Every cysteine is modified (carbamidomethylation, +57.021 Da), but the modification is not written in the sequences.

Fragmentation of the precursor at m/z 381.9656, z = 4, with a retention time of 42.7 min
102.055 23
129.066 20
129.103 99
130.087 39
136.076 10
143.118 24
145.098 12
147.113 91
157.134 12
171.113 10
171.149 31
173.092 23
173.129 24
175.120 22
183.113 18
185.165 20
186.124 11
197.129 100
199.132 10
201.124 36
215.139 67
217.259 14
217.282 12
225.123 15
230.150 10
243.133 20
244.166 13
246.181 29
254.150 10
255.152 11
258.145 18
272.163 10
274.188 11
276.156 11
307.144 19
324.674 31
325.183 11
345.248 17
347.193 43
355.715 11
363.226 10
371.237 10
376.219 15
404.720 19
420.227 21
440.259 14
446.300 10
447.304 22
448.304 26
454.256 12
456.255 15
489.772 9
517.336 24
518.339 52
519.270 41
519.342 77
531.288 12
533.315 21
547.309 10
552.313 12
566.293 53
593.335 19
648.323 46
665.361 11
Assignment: TKEGVVHGVATVAEK 99%
PTMs: none | Monoisotopic mass: 1523.8308 Da | Error: +1.7 ppm | Organism: Homo sapiens | Measured neutral mass: 1523.833 Da
Marked peaks: 102.055 = imm E | 129.103 = y1-H2O | 130.087 = y1-NH3 | 147.113 = y1 | 230.150 = b2 | 258.145 = b5^2 | 276.156 = y2 | 347.193 = y3 | 404.720 = b8^2 | 454.256 = b9^2 | 456.255 = y9^2 | 489.772 = b10^2 | 531.288 = b11-H2O^2 | 547.309 = y5

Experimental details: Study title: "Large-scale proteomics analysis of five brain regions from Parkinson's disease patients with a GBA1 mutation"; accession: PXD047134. Sample origin: Homo sapiens. The sample: material: brain tissue; clinical group: idiopathic Parkinson's disease. The protease here was trypsin. Acquisition details: instrument Q Exactive HF, fragmentation HCD.